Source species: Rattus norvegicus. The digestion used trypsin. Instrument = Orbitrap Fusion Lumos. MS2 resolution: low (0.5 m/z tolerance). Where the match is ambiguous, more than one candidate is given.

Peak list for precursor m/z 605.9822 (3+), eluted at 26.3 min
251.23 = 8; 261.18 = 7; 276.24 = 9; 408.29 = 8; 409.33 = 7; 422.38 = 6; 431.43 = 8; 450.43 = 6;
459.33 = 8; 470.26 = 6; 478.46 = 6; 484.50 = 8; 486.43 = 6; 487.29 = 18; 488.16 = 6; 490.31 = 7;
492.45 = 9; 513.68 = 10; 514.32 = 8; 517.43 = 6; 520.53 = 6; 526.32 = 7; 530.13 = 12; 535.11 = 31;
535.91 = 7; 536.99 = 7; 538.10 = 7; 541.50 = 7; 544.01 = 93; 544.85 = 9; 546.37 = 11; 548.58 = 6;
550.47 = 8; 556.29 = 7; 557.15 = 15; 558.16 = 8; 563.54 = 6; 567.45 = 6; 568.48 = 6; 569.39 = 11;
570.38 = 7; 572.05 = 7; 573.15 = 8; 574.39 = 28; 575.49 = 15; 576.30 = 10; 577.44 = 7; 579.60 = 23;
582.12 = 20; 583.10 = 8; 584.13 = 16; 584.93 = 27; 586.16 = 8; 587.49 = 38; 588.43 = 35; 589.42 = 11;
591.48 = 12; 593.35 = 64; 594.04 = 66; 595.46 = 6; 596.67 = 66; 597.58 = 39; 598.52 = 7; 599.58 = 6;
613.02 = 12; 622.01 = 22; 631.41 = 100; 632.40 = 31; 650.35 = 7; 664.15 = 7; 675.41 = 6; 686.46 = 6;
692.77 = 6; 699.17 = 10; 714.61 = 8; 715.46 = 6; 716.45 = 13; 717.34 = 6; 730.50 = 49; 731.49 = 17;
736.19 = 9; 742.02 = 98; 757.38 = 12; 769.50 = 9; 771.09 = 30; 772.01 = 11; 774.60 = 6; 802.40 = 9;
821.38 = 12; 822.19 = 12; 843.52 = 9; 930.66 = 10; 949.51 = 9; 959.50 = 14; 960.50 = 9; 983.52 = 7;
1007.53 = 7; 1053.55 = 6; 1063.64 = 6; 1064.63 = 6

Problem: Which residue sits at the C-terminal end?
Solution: R (arginine).

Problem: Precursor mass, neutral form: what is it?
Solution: Applying (m/z − 1.00728) × 3 yields 1814.925 Da.

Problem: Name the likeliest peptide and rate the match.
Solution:
1. TGRDQASEQLVGGQLTR (confidence 0.99)

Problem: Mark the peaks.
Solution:
y2 276.24
y8++ 422.38
y9++ 486.43
b9++ 487.29
y4 517.43
b10++ 544.01
y5 574.39
b11++ 593.35
b12-H2O++ 613.02
b12++ 622.01
y6 631.41
y6 isotope 632.40
b13++ 650.35
b14++ 714.61
b7 716.45
b7 isotope 717.34
y7 730.50
y7 isotope 731.49
b15++ 771.09
b16++ 821.38
y8 843.52

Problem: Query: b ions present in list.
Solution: b7, b9, b10, b11, b12, b13, b14, b15 and b16.

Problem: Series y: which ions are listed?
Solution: y2, y4, y5, y6, y7, y8 and y9.